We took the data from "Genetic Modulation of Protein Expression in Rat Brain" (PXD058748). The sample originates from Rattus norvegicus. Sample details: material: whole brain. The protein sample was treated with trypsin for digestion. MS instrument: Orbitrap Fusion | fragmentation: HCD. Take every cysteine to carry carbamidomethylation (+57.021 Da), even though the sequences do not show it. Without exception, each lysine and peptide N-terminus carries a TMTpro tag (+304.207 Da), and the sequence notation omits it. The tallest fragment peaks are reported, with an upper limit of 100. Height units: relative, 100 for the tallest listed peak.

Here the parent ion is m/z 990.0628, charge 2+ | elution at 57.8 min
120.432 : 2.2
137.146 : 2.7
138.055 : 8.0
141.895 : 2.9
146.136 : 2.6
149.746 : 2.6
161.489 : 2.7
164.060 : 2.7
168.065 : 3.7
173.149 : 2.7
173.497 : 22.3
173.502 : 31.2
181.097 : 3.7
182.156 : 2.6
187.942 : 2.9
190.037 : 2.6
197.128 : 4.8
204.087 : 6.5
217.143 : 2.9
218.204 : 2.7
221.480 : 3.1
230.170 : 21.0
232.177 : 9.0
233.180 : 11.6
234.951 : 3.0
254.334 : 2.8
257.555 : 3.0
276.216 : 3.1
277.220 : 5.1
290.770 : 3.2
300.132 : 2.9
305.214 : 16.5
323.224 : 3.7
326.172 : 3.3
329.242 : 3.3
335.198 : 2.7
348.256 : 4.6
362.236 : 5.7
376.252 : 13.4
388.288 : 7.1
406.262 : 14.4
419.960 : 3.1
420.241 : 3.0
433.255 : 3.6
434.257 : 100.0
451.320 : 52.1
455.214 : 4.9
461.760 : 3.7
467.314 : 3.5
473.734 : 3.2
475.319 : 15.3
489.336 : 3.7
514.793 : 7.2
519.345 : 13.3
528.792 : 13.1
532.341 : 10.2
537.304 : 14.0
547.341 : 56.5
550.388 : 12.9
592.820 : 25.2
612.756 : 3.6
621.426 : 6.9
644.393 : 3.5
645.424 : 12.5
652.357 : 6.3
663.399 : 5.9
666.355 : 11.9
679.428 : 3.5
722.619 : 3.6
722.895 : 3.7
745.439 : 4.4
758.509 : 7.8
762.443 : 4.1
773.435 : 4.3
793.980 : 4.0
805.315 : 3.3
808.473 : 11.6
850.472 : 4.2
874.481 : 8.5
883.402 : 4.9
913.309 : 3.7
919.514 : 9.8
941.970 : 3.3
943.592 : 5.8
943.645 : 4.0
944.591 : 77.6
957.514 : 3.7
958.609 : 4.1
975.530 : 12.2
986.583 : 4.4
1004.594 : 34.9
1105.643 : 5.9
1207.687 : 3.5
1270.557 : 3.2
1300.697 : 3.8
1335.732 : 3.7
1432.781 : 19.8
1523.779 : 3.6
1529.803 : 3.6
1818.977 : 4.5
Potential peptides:
1. EIPETTPVEEVK (confidence 99%)
Elemental formula: C76[13C]14H149N15[15N]4O29; Calculated monoisotopic mass: 1978.1120 Da; Mass error: -0.5 ppm; Backbone bonds with an ion: 10 of 11; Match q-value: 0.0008; Source protein: La ribonucleoprotein 4 (Larp4, A0A8I6ABX4); Location: 201-212; Taxon: Rattus norvegicus; Neutral mass: 1978.111 Da
Fragment annotation:
ion	m/z
tag ion	305.21
internal-PVE	326.17
a1	406.26
b1	434.26
y1	451.32
internal-PVEE	455.21
a2	519.35
b2	547.34
y2	550.39
b3	644.39
y3	679.43
a4	745.44
b4	773.44
y4	808.47
b5	874.48
b6-H2O	957.51
b6	975.53
y6-H2O	986.58
y6	1004.59
y7	1105.64
b9	1300.70
y9	1335.73
y10	1432.78